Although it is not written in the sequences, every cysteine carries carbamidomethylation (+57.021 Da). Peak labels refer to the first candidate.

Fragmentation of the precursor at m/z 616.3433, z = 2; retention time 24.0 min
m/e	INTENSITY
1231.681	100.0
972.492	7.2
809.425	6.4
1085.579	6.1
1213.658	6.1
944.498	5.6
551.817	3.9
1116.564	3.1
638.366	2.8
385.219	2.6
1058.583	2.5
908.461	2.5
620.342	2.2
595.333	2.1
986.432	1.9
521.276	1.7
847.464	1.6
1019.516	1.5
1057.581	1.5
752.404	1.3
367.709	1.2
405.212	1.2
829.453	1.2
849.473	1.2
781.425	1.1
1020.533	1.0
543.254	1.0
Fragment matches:
385.219  b3
405.212  b8 2+
521.276  b5-H2O
551.817  y10 2+
620.342  b6-H2O
638.366  b6
752.404  b7
781.425  a8
809.425  b8
847.464  y8
944.498  a9
972.492  b9
1057.581  a10
1085.579  b10
1231.681  p
Candidate: EVRPGVNGYLK, firm
Modifications: none | Elemental formula: C55H90N16O16 | Calculated mass: 1230.6721 Da | Explained intensity: 85% | Bond coverage: 7 of 10 | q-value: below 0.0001 | Source protein: TonB-dependent receptor (CCNA_03574, A0A0H3CDQ6) | Neutral mass: 1230.672 Da

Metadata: Sample from Caulobacter vibrioides NA1000. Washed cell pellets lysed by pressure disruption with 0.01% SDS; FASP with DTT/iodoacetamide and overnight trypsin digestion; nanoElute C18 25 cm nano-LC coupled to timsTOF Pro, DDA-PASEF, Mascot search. Conditions of this sample: strain: NA1000; material: whole cells. The protein sample was treated with trypsin for digestion. Recorded on timsTOF Pro.